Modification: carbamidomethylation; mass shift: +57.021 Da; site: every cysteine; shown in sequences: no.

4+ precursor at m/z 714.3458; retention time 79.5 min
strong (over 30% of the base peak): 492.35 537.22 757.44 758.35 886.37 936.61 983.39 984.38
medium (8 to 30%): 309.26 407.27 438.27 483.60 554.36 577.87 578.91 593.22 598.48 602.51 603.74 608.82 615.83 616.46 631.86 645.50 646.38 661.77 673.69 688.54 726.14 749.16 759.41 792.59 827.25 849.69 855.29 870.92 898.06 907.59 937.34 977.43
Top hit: YPDHMK[Label:2H(4)]QHDFFK[Label:2H(4)]SAMPEGYVQER[Label:13C(6)]
Certainty: 99%
Mods: a SILAC label on K6, a SILAC label on K12 and a heavy SILAC label on R23
Precursor mass error: -0.3 ppm
Intensity explained: 55%
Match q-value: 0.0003
Protein: Green fluorescent protein (GFP, P42212)
Position in protein: 74-96
Organism: Aequorea victoria
Precursor neutral mass: 2853.354 Da
Assignments:
438.27 → y(3)
537.22 → y(4)
757.44 → y(6)
886.37 → y(7)
983.39 → y(8)
492.35 → y(8)^2
593.22 → y(10)^2
907.59 → y(15)^2
578.91 → b(9)^2
726.14 → b(11)^2
870.92 → b(14)^2
936.61 → b(15)^2
758.35 → y(6)+i
984.38 → y(8)+i

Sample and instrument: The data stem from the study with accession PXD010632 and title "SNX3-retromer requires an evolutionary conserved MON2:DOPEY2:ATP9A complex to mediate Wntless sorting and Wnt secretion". Organism: Homo sapiens. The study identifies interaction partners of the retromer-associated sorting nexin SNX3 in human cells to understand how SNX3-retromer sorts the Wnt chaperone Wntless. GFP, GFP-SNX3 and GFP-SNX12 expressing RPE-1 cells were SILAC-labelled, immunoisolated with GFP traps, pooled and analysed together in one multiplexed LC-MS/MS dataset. Experimental condition: strain: RPE-1; material: cell lysate; extract: GFP nanotrap immunoprecipitation; silac channels: GFP (light), GFP-SNX3 (medium), GFP-SNX12 (heavy). Protein digestion was performed with trypsin. The peptide ions were fragmented by CID; the mass spectrometer was LTQ Orbitrap Velos. MS2 resolution: low (0.5 m/z tolerance).